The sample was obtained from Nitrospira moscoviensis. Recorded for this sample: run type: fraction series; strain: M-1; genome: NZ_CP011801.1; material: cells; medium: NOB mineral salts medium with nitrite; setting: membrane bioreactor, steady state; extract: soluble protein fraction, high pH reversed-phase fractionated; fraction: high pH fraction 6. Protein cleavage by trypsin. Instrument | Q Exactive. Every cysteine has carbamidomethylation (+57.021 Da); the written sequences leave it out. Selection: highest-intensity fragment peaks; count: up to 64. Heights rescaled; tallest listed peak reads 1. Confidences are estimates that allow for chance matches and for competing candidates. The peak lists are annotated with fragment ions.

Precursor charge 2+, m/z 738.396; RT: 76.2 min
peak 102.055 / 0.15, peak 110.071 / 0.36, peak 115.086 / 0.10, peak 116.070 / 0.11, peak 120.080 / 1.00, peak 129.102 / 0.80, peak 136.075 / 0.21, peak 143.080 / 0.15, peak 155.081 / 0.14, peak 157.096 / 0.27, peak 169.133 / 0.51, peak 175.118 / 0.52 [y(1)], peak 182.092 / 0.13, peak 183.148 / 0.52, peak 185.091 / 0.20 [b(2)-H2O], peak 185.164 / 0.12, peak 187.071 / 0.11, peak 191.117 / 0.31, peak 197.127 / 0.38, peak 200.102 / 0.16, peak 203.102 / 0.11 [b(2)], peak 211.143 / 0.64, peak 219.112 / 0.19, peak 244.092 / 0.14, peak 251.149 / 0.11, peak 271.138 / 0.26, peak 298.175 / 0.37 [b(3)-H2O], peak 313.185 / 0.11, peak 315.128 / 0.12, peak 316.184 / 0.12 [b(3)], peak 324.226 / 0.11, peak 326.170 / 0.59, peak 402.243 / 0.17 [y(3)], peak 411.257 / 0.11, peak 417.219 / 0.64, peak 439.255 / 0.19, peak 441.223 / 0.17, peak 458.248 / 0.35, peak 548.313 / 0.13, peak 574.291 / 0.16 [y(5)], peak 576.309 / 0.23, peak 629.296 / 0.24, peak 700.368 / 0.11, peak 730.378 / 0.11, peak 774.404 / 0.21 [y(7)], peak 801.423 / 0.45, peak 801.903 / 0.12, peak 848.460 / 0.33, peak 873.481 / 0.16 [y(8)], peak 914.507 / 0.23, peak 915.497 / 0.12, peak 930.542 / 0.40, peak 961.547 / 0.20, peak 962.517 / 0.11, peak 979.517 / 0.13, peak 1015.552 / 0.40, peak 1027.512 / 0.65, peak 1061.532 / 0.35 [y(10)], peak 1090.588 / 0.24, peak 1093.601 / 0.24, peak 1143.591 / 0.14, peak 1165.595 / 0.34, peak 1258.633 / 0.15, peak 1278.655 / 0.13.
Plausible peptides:
#1 TTLVGMVSIGDINR [90%]
Mods: none
Theoretical neutral mass: 1474.7814 Da
Matched intensity: 14%
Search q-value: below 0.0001
From protein: CBS domain-containing protein (NITMOv2_1481, A0A0K2GAE2)
Taxon: Nitrospira moscoviensis
Observed mass: 1474.777 Da
Stretches of unproven order: G5-M6, S8-I9, G10-D11, I12-N13
Likely co-fragmented peptide: FADGATITIEPWR [z=2] - b(2) 219.112, y(3) 458.248, y(5) 700.368, y(6) 801.423, y(7) 914.507, y(8) 1015.552, y(11) 1258.633